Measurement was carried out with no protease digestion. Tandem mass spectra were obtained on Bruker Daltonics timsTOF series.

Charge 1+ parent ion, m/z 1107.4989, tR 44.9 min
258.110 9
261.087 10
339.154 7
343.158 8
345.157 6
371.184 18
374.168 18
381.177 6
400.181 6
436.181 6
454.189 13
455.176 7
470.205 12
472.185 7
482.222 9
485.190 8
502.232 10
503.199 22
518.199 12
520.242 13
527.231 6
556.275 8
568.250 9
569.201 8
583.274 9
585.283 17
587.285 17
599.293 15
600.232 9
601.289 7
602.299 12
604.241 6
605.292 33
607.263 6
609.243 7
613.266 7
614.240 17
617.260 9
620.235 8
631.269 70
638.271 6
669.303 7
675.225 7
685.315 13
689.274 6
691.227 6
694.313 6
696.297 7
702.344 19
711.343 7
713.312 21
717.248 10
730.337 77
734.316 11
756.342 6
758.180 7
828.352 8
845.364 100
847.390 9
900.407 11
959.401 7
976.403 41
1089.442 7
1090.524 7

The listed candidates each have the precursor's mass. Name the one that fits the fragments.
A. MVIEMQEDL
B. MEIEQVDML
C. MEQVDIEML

Answer B: MEIEQVDML.

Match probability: 0.98
Fragment assignments:
605.292: y5
734.316: y6
261.087: b2
374.168: b3
503.199: b4
631.269: b5
730.337: b6
845.364: b7
976.403: b8
587.285: y5-H2O
485.190: b4-H2O
613.266: b5-H2O
614.240: b5-NH3
713.312: b6-NH3
828.352: b7-NH3
702.344: a6
258.110: internal-EQ
343.158: internal-QVD
371.184: internal-IEQ